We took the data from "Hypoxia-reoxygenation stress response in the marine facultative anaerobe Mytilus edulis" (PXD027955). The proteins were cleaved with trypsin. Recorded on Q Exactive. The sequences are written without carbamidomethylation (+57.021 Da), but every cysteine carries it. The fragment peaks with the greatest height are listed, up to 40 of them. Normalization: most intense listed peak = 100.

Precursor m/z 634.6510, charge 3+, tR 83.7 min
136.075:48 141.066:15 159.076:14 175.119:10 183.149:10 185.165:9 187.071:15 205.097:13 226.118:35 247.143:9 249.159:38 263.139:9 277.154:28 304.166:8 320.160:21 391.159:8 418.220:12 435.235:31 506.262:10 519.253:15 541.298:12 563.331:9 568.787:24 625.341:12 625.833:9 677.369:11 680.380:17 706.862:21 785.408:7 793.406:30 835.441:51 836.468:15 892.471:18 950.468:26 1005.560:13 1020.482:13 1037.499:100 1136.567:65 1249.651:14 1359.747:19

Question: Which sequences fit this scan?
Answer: GEFGVYLVSDGTNKPYR
Reliability: high, 99%

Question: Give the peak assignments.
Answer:
175.119 y1+
435.235 y3+
563.331 y4+
677.369 y5+
835.441 y7+
418.220 y7++
950.468 y8+
1037.499 y9+
519.253 y9++
1136.567 y10+
568.787 y10++
1249.651 y11+
706.862 y12++
187.071 b2+
391.159 b4+
1020.482 y9-NH3+
159.076 a2+
205.097 int(FG)
249.159 int(YL-CO)
263.139 int(VY)
277.154 int(YL)
304.166 int(FGV)
320.160 int(GVY)
136.075 imm Y

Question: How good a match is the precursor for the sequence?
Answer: m/z (calc) = 634.6513; error = -0.4 ppm.

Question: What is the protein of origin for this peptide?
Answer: Complex I-49kD (MEDL_26464, A0A8S3RW55), residues 330 to 346; number of other genes with the same peptide: 1.

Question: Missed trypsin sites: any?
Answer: Missed cleavages: none.